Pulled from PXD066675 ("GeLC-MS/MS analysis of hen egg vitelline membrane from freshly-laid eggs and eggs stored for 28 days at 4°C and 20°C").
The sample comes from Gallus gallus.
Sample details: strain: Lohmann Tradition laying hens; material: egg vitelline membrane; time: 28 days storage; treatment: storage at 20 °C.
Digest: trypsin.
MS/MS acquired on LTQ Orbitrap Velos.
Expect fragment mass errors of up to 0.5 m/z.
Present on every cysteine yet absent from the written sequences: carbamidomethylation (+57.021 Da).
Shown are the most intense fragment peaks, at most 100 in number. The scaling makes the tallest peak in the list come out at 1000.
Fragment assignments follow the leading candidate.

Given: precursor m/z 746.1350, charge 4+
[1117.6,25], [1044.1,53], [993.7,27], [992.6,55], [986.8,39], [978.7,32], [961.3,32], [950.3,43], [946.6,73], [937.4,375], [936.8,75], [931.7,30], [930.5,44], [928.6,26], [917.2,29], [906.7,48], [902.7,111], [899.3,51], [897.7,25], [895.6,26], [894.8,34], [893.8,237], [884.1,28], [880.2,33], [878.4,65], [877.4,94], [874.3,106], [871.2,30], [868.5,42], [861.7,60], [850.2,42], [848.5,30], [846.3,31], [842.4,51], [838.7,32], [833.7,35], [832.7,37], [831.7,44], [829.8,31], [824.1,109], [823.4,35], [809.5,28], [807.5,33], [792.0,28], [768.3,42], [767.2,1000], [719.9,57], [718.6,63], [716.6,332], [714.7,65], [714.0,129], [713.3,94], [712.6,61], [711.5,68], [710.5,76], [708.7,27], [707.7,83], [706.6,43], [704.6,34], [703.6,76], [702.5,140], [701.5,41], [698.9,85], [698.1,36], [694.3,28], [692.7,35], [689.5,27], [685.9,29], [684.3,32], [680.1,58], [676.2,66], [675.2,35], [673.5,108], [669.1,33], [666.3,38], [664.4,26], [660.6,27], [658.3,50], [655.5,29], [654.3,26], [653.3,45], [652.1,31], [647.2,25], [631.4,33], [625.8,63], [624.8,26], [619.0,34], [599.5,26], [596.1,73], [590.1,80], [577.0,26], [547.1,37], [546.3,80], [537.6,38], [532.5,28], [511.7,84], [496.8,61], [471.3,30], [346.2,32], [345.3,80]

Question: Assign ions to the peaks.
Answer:
y6	809.5
y13²⁺	767.2
y13³⁺	511.7
y15²⁺	874.3
y16²⁺	902.7
b4	471.3
b7	877.4
b10²⁺	590.1
y16-H2O²⁺	893.8
b6-NH3	713.3
b13-H2O²⁺	716.6
y19³⁺ or a6	702.5
y17-H2O²⁺ or y17-NH3²⁺	937.4
b7 isotope	878.4

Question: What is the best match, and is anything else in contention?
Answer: SRVQCVFDVSGTLPPEEASLVYFPKR
Match confidence: near certain, 99%

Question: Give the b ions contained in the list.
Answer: b4, b7 and b10.